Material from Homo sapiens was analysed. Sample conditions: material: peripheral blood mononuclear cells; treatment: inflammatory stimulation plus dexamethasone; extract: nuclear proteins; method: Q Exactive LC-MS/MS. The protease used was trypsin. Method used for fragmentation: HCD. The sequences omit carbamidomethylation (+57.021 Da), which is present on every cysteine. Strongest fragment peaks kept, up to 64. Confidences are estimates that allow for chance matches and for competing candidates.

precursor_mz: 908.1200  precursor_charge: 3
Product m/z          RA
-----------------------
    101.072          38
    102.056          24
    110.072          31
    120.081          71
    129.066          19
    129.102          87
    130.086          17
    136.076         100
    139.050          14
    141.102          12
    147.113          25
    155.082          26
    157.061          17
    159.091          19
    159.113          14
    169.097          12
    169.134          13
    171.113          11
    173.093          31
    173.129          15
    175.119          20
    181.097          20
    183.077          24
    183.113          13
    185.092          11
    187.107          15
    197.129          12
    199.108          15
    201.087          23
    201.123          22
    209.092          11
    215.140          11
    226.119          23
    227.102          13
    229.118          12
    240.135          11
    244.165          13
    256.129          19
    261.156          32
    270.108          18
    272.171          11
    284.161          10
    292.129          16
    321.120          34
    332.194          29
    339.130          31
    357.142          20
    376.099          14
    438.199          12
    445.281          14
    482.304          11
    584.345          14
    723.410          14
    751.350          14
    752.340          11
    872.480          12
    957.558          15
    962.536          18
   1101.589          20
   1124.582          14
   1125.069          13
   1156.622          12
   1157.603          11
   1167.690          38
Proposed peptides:
- EASSVSDFNQNFEVPNRIIEIANK picked at isotope +1 (moderate, 75%)
- EASSVSDFN(+0.98)QNFEVPNRIIEIANK (very weak, 5%)
- EASSVSDFNQN(+0.98)FEVPNRIIEIANK (very weak, 5%)
Source protein: Myeloid cell nuclear differentiation antigen (MNDA, P41218); Species: Homo sapiens
What each peak is, assuming the first: 147.113 = y1 | 261.156 = y2 | 332.194 = y3 | 445.281 = y4 | 1167.690 = y10 | 584.345 = y10++ | 1124.582 = y19++ | 201.087 = b2 | 129.102 = y1-H2O | 130.086 = y1-NH3 | 183.077 = b2-H2O | 270.108 = b3-H2O | 357.142 = b4-H2O | 102.056 = a1 | 173.093 = a2 | 101.072 = Imm-Q | 120.081 = Imm-F